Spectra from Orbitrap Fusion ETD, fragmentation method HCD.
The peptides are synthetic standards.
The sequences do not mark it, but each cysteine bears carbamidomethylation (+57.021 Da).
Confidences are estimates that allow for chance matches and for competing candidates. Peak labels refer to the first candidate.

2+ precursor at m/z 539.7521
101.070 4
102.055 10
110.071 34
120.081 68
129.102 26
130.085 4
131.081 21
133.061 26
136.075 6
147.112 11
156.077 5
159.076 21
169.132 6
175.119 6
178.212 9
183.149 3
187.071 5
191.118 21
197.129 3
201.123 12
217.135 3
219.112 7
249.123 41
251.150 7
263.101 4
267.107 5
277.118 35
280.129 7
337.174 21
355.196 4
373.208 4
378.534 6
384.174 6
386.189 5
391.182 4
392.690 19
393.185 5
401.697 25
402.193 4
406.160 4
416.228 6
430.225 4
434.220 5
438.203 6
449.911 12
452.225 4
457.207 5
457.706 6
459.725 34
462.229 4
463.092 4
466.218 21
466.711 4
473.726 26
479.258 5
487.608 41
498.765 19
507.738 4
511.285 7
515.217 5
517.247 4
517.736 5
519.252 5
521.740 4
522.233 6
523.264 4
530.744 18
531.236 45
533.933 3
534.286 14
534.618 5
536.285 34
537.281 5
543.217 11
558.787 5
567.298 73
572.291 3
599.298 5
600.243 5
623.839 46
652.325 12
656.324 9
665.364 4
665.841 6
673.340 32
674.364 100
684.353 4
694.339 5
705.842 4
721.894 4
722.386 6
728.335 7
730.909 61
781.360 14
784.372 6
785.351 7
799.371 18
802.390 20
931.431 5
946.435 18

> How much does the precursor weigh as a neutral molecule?
The expression (m/z − 1.00728) × 2 evaluates to 1077.490 Da.

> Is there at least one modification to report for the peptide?
No.

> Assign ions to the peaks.
  133.061 y1 +N
  280.129 y2 +F
  479.258 y4 +KA
  536.285 y5 +G
  673.340 y6 +H
  337.174 y6^2
  802.390 y7 +E
  401.697 y7^2
  931.431 y8 +E
  466.218 y8^2
  277.118 b2 +FE
  406.160 b3 +E
  543.217 b4 +H
  600.243 b5 +G
  728.335 b6 +K
  799.371 b7 +A
  946.435 b8 +F
  473.726 b8^2
  263.101 y2-NH3
  462.229 y4-NH3
  519.252 y5-NH3
  656.324 y6-NH3
  784.372 y7-H2O
  785.351 y7-NH3
  392.690 y7-H2O^2
  393.185 y7-NH3^2
  457.207 y8-H2O^2
  457.706 y8-NH3^2
  781.360 b7-H2O
  391.182 b7-H2O^2
  249.123 a2
  515.217 a4
  530.744 parent-H2O^2
  531.236 parent-NH3^2
  191.118 internal AF-CO
  219.112 internal AF
  267.107 internal EH
  452.225 internal EHGK
  102.055 Imm-E
  110.071 Imm-H
  120.081 Imm-F
  402.193 y7^2 13C
  537.281 y5 13C

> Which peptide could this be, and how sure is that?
{"FEEHGKAFN": "firm, 99%"}

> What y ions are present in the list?
y1, y2, y4, y5, y6, y7 and y8.

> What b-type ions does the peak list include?
b2, b3, b4, b5, b6, b7 and b8.

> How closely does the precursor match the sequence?
Calc. m/z 539.7513, error +1.6 ppm.

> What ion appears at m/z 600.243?
The peak at m/z 600.243 belongs to b5, i.e. the first 5 residues (FEEHG), charge 1+.